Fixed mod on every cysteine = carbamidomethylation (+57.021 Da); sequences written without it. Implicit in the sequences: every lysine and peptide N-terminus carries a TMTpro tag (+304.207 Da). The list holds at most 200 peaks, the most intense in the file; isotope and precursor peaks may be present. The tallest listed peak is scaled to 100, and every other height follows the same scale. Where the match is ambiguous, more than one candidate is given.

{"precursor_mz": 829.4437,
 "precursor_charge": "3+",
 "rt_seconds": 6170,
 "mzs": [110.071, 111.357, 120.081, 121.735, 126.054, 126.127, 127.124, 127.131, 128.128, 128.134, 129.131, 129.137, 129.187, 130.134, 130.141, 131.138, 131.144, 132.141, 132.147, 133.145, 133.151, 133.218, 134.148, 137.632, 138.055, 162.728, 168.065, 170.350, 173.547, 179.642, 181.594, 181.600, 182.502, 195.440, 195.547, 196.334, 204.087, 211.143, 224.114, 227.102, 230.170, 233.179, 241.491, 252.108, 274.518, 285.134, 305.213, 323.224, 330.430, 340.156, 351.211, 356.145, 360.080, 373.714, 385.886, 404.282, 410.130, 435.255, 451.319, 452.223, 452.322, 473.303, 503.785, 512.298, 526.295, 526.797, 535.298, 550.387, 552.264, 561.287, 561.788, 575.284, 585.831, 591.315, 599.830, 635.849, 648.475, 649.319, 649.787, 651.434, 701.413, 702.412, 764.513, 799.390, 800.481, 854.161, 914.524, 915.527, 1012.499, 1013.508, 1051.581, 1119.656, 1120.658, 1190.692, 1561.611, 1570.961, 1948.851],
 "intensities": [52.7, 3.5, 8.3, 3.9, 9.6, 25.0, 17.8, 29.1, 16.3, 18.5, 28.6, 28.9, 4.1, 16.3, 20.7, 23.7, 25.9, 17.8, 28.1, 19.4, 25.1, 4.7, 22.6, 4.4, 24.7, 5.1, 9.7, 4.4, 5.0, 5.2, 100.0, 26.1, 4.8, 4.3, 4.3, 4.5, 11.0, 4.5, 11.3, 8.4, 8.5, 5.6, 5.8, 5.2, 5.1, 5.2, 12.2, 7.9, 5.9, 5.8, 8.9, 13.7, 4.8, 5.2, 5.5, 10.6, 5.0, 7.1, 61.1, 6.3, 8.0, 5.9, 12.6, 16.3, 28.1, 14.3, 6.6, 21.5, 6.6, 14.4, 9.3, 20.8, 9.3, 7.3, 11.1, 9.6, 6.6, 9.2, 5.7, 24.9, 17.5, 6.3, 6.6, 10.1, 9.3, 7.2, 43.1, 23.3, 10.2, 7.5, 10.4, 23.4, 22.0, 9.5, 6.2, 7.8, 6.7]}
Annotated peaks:
110.07  immonium H
120.08  immonium F
126.13  tag reporter
127.12  tag reporter
127.13  tag reporter
128.13  tag reporter
128.13  tag reporter
129.13  tag reporter
129.14  tag reporter
130.13  tag reporter
130.14  tag reporter
131.14  tag reporter
131.14  tag reporter
132.14  tag reporter
132.15  tag reporter
133.15  tag reporter
133.15  tag reporter
134.15  tag reporter
224.11  internal NH-CO
227.10  internal PE
252.11  internal NH
285.13  internal HF
305.21  tag ion
356.15  internal PEE
404.28  b1+
451.32  y1+
452.32  y1+ M+1
473.30  b2-H3PO4+
526.30  b7-H3PO4++
526.80  b7-H3PO4++ M+1
550.39  y2+
575.28  b7++
599.83  b8-H3PO4++
651.43  y3+
701.41  b4-H3PO4+
702.41  b4-H3PO4+ M+1
764.51  y4+
799.39  b4+
800.48  b5-H3PO4+
914.52  b6-H3PO4+
915.53  b6-H3PO4+ M+1
1012.50  b6+
1013.51  b6+ M+1
1051.58  b7-H3PO4+
1119.66  y7+
1120.66  y7+ M+1
1190.69  y8+
Interpretation: VS[+79.9663]LDVNHFAPEELTVK (confidence 0.99)
Calculated mass: 2485.3115 Da; Mass error: -0.9 ppm; Bond coverage: 10 of 15; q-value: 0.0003; From protein: Heat shock protein beta-1 (Hspb1, P14602); Position in protein: 101-116; Organism: Mus musculus; Observed mass: 2485.309 Da; Stretches of unproven order: S2-D4, V5-N6, P10-E12

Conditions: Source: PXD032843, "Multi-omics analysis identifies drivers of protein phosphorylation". Taxonomy: Mus musculus. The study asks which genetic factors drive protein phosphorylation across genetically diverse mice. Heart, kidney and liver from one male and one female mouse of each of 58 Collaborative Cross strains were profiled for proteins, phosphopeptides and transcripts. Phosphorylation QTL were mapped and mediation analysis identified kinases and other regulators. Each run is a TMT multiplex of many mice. Sample details: strain: Collaborative Cross strains (mixed in multiplex); material: heart; treatment: fasted 6 hours; extract: Fe-NTA phosphopeptide enrichment; multiplexed samples: male and female mice of 58 Collaborative Cross strains plus pooled reference. The enzyme used for digestion was trypsin. Precursors were fragmented using HCD.